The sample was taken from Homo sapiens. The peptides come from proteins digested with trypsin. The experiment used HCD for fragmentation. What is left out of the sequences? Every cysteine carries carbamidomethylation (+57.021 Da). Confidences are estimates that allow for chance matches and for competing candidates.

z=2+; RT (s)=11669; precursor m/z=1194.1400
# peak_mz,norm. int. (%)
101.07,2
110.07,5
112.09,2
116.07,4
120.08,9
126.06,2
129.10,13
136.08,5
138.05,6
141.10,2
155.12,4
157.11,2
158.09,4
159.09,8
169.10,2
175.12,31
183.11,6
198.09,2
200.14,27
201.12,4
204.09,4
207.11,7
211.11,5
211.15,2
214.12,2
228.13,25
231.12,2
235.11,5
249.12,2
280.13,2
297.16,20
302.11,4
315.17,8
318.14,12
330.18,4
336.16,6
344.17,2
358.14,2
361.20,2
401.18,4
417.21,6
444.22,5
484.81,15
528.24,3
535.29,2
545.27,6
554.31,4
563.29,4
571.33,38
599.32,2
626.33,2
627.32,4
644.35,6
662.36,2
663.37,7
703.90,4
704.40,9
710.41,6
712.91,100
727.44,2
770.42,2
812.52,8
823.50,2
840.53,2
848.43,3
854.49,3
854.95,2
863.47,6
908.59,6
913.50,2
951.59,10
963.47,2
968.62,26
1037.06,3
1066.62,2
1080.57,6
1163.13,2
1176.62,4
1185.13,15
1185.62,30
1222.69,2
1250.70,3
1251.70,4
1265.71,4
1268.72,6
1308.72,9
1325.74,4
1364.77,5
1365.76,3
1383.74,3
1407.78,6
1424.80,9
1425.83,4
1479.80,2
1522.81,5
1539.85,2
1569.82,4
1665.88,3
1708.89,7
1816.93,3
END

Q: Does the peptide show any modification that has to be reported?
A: No reportable modification.

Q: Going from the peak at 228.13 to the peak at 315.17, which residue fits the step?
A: The residue matching the gap of 87.04 is serine (S), residue mass 87.03.

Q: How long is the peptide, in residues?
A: 20 residues in total.

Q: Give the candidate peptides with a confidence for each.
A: NISFTVWDVGGQDKIRPLWR
Confidence: near certain

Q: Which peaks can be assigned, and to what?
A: 175.12 y1 | 361.20 y2 | 571.33 y4 | 727.44 y5 | 840.53 y6 | 968.62 y7 | 1268.72 y10 | 1325.74 y11 | 663.37 y11++ | 1424.80 y12 | 712.91 y12++ | 1539.85 y13 | 770.42 y13++ | 863.47 y14++ | 1037.06 y17++ | 1080.57 y18++ | 228.13 b2 | 315.17 b3 | 563.29 b5 | 662.36 b6 | 848.43 b7 | 963.47 b8 | 1816.93 b16 | 157.11 y1-H2O | 158.09 y1-NH3 | 344.17 y2-NH3 | 554.31 y4-NH3 | 710.41 y5-NH3 | 823.50 y6-NH3 | 951.59 y7-NH3 | 1066.62 y8-NH3 | 1250.70 y10-H2O | 1251.70 y10-NH3 | 1308.72 y11-NH3 | 1407.78 y12-NH3 | 703.90 y12-H2O++ | 704.40 y12-NH3++ | 1522.81 y13-NH3 | 1708.89 y14-NH3 | 854.95 y14-NH3++ | 211.11 b2-NH3 | 297.16 b3-H2O | 444.22 b4-H2O | 545.27 b5-H2O | 644.35 b6-H2O | 200.14 a2 | 535.29 a5 | 1185.13 p-H2O++ | 1185.62 p-NH3++ | 183.11 int. IS-H2O | 201.12 int. IS | 207.11 int. SF-CO | 211.15 int. PL | 214.12 int. VGG | 235.11 int. SF | 249.12 int. FT | 302.11 int. WD | 318.14 int. SFT-H2O | 336.16 int. SFT | 401.18 int. VWD | 101.07 Imm-Q | 112.09 Imm-R-NH3 | 120.08 Imm-F | 159.09 Imm-W